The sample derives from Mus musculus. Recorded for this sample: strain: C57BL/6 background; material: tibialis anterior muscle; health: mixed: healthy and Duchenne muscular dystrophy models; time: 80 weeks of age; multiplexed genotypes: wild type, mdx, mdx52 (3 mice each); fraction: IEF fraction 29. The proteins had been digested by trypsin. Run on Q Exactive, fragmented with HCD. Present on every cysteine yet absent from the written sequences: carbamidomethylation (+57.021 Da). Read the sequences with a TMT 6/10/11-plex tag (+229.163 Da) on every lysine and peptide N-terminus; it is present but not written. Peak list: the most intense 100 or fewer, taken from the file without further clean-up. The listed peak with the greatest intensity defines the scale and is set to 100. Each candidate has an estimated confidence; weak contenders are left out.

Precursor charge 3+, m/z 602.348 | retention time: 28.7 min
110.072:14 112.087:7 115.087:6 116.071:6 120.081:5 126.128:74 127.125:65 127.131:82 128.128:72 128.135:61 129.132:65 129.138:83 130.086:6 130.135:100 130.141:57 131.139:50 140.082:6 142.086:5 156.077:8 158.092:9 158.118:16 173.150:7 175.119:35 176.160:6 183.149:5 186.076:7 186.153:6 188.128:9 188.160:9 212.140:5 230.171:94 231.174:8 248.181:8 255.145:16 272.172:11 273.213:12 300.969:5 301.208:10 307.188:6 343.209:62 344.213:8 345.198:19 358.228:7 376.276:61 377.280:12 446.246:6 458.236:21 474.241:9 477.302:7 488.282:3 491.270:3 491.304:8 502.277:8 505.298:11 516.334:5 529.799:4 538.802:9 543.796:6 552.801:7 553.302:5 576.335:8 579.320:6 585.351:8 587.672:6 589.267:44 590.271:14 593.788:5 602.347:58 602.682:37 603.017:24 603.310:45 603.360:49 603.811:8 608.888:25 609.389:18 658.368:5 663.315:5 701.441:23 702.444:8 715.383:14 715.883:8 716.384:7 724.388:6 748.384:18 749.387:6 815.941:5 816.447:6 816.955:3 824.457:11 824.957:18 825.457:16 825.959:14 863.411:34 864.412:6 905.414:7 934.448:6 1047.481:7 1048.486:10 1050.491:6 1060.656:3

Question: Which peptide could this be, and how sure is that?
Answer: DEDGKTPLDK 0.99

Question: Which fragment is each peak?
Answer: 376.276: y1 +K, 491.304: y2 +D, 701.441: y4 +PL, 608.888: y7(2+) +GKT, 345.198: b1 +D, 474.241: b2 +E, 589.267: b3 +D, 502.277: b5(2+) +GK, 552.801: b6(2+) +T, 715.383: b9(2+) +PLD, 543.796: b6-H2O(2+), 446.246: a2, 602.347: precursor(3+), 516.334: internal GKT, 230.171: whole tag, 126.128: reporter ion, 127.125: reporter ion, 127.131: reporter ion, 128.128: reporter ion, 128.135: reporter ion, 129.132: reporter ion, 129.138: reporter ion, 130.135: reporter ion, 130.141: reporter ion, 131.139: reporter ion, 231.174: whole tag isotope, 377.280: y1 isotope, 553.302: b6(2+) isotope, 590.271: b3 isotope, 602.682: precursor(3+) isotope, 603.017: precursor(3+) 2nd isotope, 609.389: y7(2+) isotope, 702.444: y4 isotope, 715.883: b9(2+) isotope, 716.384: b9(2+) 2nd isotope

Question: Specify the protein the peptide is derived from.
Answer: E3 ubiquitin-protein ligase HECTD1 (Hectd1, Q69ZR2), residues 458 to 467.

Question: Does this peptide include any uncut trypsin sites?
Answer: 1 found, after K5.

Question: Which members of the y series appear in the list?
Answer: y1, y2, y4 and y7.